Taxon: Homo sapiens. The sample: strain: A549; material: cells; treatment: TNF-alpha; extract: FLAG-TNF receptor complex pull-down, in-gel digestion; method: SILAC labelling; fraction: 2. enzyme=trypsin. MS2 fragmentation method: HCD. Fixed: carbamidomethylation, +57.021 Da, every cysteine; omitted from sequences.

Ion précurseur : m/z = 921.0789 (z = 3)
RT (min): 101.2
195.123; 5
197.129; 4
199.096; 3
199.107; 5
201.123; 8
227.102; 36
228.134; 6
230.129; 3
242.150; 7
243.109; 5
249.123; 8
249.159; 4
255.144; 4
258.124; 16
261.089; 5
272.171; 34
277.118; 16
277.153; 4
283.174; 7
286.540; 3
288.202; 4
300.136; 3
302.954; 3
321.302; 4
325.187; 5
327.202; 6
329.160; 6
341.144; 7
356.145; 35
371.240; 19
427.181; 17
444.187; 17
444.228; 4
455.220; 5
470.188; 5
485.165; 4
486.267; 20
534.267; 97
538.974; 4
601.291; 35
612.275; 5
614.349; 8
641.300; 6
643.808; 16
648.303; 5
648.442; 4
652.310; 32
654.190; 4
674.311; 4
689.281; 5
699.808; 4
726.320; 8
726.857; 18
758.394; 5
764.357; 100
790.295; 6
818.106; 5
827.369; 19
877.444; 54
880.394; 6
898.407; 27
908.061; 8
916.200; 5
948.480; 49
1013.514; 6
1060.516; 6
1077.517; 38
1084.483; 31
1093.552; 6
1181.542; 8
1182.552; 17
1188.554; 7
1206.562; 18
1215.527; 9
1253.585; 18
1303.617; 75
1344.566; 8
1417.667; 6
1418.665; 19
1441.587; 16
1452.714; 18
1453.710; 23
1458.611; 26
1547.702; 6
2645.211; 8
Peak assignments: 764.357 is y(6), 1303.617 is y(11), 877.444 is y(7), 948.480 is y(8), 1077.517 is y(9), 227.102 is internal PE, 601.291 is y(5), 356.145 is internal PEE, 272.171 is y(2), 652.310 is y(11)++, 1084.483 is b(10), 898.407 is b(9), 1458.611 is b(13), 486.267 is y(4), 371.240 is y(3), 827.369 is b(8), 1206.562 is y(10), 427.181 is internal PEEA, 444.187 is b(4), 1441.587 is b(13)-NH3, 258.124 is b(2), 1215.527 is b(11), 726.320 is b(7), 1344.566 is b(12), 341.144 is internal ENP, 1188.554 is y(10)-H2O, 641.300 is internal PANTAW, 880.394 is b(9)-H2O, 1417.667 is y(12), 329.160 is b(3), 612.275 is b(6), 470.188 is internal ENPE, 199.107 is internal PE-CO, 261.089 is internal ME, 197.129 is internal VP, 249.159 is internal IY-CO, 255.144 is y(2)-NH3, 277.153 is internal IY, 230.129 is a(2)
Best hit: WAADPANTAWMENPEEAIYDDVPR, confident
Formula: C122H173N31O41S; Precursor error: +0.8 ppm; Share of listed intensity explained: 65%; From protein: Rho guanine nucleotide exchange factor 10 (ARHGEF10, O15013); Residues: 221-244; Species: Homo sapiens